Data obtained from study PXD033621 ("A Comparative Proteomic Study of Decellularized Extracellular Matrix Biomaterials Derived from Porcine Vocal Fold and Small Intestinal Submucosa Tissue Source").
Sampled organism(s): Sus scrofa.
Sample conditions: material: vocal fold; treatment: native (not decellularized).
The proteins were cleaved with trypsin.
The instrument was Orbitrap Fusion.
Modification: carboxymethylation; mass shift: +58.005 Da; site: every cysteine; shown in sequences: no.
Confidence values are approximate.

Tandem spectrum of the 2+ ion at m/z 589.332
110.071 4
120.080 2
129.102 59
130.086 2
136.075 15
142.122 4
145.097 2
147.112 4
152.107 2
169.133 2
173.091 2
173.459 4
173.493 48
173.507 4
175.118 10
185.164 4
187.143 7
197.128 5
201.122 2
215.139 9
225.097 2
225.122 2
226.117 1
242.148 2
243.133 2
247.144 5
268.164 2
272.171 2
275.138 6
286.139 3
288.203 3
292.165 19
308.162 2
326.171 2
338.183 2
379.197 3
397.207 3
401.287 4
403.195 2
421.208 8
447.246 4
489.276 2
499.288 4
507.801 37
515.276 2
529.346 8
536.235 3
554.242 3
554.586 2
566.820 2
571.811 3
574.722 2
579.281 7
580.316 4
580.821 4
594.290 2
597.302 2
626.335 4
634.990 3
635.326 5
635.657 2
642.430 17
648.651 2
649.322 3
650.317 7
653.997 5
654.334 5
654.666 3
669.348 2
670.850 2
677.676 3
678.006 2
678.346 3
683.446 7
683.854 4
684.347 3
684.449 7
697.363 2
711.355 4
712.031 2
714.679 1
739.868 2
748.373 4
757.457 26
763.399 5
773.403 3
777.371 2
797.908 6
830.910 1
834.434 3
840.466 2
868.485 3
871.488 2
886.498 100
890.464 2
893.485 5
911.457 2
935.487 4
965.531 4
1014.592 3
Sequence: YKEDLQILR (prob. 99%)
Molecular formula: C53H88N14O16
Calculated monoisotopic mass: 1176.6503 Da
Explained intensity: 45%
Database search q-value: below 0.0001
Residues whose order the peaks leave open: none
Fragment annotation: 175.12 (y1), 288.20 (y2), 401.29 (y3), 529.35 (y4), 642.43 (y5), 757.46 (y6), 886.50 (y7), 1014.59 (y8), 507.80 (y8++), 292.17 (b2), 421.21 (b3), 536.24 (b4), 649.32 (b5), 777.37 (b6), 890.46 (b7), 868.49 (y7-H2O), 499.29 (y8-NH3++), 275.14 (b2-NH3), 403.20 (b3-H2O), 580.82 (prec-NH3++), 242.15 (LQ internal), 136.08 (immonium Y)